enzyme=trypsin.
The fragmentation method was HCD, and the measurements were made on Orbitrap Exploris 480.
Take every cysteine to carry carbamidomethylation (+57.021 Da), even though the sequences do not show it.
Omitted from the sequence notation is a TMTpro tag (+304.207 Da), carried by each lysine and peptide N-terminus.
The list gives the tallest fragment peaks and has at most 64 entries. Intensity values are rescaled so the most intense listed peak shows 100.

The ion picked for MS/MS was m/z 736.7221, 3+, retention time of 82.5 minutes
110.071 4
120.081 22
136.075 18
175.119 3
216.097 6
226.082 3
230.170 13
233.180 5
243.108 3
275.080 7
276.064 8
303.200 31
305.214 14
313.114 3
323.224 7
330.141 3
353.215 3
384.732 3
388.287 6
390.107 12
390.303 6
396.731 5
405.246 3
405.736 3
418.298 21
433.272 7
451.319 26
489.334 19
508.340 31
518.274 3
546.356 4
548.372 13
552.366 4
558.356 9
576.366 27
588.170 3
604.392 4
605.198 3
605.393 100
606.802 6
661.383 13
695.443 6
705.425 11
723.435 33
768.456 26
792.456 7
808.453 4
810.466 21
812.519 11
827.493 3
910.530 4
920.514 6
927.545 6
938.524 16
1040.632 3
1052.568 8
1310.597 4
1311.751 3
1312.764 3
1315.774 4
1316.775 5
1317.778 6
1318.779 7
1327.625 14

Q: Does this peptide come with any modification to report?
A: No, none.

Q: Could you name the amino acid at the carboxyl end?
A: Residue: lysine (K).

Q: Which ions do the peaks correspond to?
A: imm F = 120.081, imm Y = 136.075, int SQ = 216.097, int QN = 243.108, int NC = 275.080, int CD = 276.064, y3++ = 303.200, intact tag = 305.214, int SQN = 330.141, y4++ = 384.732, int NCD = 390.107, a1+ = 390.303, b1+ = 418.298, y1+ = 451.319, b2+ = 489.334, y2+ = 508.340, a3+ = 548.372, b3-H2O+ = 558.356, b3+ = 576.366, y3+ = 605.393, a4+ = 695.443, b4-H2O+ = 705.425, b4+ = 723.435, y4+ = 768.456, b5-H2O+ = 792.456, b5+ = 810.466, a6+ = 910.530, b6-H2O+ = 920.514, b6+ = 938.524, b7+ = 1052.568, b9-NH3+ = 1310.597, b9+ = 1327.625

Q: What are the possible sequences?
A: {"IASFSQNCDIYPGK": 0.99}